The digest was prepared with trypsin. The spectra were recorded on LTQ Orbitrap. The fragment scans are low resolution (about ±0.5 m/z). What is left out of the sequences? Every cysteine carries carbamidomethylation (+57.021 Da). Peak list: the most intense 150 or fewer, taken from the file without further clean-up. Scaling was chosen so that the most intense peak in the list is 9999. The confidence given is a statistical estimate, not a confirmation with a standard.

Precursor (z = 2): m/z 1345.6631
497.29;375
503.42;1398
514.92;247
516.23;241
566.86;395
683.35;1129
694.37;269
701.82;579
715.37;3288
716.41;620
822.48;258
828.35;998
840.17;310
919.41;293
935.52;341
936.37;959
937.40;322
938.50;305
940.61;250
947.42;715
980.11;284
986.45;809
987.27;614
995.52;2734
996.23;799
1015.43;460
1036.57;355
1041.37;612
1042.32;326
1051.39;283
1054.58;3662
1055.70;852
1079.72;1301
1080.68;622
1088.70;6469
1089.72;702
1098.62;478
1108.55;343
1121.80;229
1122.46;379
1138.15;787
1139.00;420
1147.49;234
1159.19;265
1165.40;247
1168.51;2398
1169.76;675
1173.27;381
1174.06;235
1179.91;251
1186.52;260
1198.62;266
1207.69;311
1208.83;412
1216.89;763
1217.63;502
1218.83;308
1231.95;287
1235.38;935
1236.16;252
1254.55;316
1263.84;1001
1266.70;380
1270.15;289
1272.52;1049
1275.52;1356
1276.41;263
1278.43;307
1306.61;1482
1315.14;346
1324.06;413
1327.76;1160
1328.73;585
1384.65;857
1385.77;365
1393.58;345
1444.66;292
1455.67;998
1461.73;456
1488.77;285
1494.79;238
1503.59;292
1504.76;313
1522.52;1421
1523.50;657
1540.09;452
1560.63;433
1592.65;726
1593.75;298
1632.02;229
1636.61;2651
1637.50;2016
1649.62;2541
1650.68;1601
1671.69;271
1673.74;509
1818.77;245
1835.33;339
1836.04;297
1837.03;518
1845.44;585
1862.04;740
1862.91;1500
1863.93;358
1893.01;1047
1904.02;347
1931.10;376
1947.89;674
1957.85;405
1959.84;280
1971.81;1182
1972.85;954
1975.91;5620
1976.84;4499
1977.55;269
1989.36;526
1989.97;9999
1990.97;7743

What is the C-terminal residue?
K, that is, lysine.

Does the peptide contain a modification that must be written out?
No, there is none to report.

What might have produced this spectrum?
TGVSAVWPGWGHASENPELPDALTAK (prob. 99%)

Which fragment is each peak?
y19 = 1989.97; y19+i = 1990.97; y20^2 = 1088.70; b19 = 1975.91; b19+i = 1976.84; y10 = 1054.58; y7 = 715.37; y19^2 = 995.52; b16 = 1636.61; y16 = 1649.62; y11 = 1168.51; b16+i = 1637.50; y16+i = 1650.68; b18 = 1862.91; b13 = 1306.61; b15 = 1522.52; y5 = 503.42; y20-H2O^2 = 1079.72; y19-H2O = 1971.81; b7-H2O = 683.35; b25^2 = 1272.52; y18 = 1893.01; y8 = 828.35; y14 = 1455.67; y19-H2O+i = 1972.85; b12 = 1235.38; y13 = 1384.65; y10+i = 1055.70; y19-H2O^2 = 986.45; y15 = 1592.65; b15+i = 1523.50; y7+i = 716.41; b10 = 1041.37; b12-H2O = 1217.63; b11 = 1098.62; b19-H2O = 1957.85; b6-H2O = 497.29; y13+i = 1385.77; b18+i = 1863.93; y10-H2O = 1036.57; b14 = 1393.58; b10+i = 1042.32; b15-H2O = 1504.76; a12 = 1207.69; b12-H2O+i = 1218.83; y15+i = 1593.75; y17-NH3 = 1818.77

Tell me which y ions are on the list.
y5, y7, y8, y10, y11, y13, y14, y15, y16, y18, y19 and y20.

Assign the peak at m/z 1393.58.
The ion b14 accounts for m/z 1393.58: the first 14 residues (TGVSAVWPGWGHAS), charge 1+.